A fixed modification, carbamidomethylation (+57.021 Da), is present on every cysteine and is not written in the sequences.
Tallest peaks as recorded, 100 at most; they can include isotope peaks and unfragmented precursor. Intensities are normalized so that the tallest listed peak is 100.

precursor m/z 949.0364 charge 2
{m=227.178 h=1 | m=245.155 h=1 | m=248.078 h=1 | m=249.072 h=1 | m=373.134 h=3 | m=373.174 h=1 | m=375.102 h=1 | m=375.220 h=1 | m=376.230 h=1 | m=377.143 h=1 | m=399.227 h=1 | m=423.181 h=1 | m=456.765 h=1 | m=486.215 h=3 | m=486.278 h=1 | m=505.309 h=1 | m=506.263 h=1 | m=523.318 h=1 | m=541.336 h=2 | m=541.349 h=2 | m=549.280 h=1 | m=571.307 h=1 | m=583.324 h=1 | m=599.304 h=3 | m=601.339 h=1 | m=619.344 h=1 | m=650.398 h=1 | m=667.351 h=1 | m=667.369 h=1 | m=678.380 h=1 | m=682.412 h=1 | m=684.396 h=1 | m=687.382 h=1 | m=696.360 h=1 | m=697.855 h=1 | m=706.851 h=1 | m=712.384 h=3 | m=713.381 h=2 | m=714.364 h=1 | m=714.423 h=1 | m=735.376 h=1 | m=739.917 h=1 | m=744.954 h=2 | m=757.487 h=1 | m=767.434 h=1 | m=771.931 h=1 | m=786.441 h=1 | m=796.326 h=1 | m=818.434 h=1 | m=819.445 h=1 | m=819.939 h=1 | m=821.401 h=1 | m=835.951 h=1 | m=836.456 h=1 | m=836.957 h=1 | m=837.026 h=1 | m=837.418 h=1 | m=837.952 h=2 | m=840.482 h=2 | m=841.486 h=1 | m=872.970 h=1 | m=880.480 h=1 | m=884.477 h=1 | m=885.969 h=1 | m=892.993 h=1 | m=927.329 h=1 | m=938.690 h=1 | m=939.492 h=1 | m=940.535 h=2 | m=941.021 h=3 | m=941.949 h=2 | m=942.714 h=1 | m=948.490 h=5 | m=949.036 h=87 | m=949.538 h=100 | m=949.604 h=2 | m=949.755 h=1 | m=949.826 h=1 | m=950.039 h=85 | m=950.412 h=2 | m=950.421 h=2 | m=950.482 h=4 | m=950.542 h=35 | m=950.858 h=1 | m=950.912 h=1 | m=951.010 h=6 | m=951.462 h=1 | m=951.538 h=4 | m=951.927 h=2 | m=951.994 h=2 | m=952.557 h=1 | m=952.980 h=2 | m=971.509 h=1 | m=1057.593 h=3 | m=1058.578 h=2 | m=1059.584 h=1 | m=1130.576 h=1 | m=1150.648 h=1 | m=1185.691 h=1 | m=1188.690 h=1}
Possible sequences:
- LLENEIKPDIIIMDLK, 99%
Molecular formula: C86H149N19O26S; Theoretical neutral mass: 1896.0642 Da; Precursor mass error: -3.1 ppm; Backbone bonds with an ion: 9 of 15; Stretches of unproven order: E3-N4, P8-I10, D14-K16
What each peak is:
- 227.178: b2
- 373.134: internal ENE
- 375.220: y3
- 486.215: internal LENE
- 506.263: y4
- 571.307: a5
- 583.324: b10++
- 599.304: b5
- 601.339: y5-H2O
- 619.344: y5
- 712.384: b6
- 713.381: b6 M+1
- 714.423: y12++
- 835.951: y14++
- 836.456: y14++ M+1
- 836.957: y14++ M+2
- 840.482: b7
- 841.486: b7 M+1
- 940.535: precursor-NH3++
- 949.036: precursor++
- 949.538: precursor++ M+1
- 1057.593: y9
- 1185.691: y10

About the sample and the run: The specimen is from Flavobacterium sp. F52. Sample conditions: strain: DSM2064 (UW101); material: whole cells; medium: minimal A medium with xyloglucan. The enzyme used for digestion was trypsin. Instrument | Orbitrap Fusion.